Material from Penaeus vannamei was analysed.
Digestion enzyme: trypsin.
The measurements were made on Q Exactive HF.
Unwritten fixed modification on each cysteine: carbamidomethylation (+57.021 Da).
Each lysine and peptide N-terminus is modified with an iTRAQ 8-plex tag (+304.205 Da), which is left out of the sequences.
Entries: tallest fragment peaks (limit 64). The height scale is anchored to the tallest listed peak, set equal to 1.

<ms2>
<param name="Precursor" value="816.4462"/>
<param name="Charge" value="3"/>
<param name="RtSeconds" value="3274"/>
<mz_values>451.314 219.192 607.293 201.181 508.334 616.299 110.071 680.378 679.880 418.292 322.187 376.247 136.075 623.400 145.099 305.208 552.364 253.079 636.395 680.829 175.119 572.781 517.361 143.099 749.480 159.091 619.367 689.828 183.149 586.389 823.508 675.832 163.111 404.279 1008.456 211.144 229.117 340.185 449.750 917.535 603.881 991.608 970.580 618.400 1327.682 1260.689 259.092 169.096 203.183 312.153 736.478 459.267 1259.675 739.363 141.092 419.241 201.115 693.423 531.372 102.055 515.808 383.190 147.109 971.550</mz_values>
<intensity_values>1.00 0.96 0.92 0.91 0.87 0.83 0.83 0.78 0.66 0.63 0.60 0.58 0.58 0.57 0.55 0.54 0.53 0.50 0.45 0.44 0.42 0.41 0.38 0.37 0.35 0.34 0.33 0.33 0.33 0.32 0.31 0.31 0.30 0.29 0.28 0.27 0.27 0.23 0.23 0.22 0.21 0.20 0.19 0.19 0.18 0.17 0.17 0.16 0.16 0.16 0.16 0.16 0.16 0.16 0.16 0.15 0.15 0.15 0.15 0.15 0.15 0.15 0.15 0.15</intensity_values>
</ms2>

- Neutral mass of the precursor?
  Using (m/z − 1.00728) × 3, the mass is 2446.317 Da.

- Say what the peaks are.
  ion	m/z
y1 +K	451.314
y2 +T	552.364
y3 +A	623.400
y4 +L	736.478
y5 +S	823.508
y6 +F	970.580
b1 +V	404.279
b5 2+	449.750
b7 2+ +MD	572.781
b8 2+ +S	616.299
b9 2+ +F	689.828
b10 2+ +V	739.363
b8-H2O 2+	607.293
b9-H2O 2+	680.829
imm(E)	102.055
imm(H)	110.071
tag ion	305.208

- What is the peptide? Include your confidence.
  VHLDEMDSFVFSLATK (0.98)
Looks chimeric with: IVTANNLDNVVEIIQGK (3+, m/z 816.81): y2 508.334, b2 517.361, y3 636.395, y4 749.480, b6 917.535, y6 991.608, b9 1259.675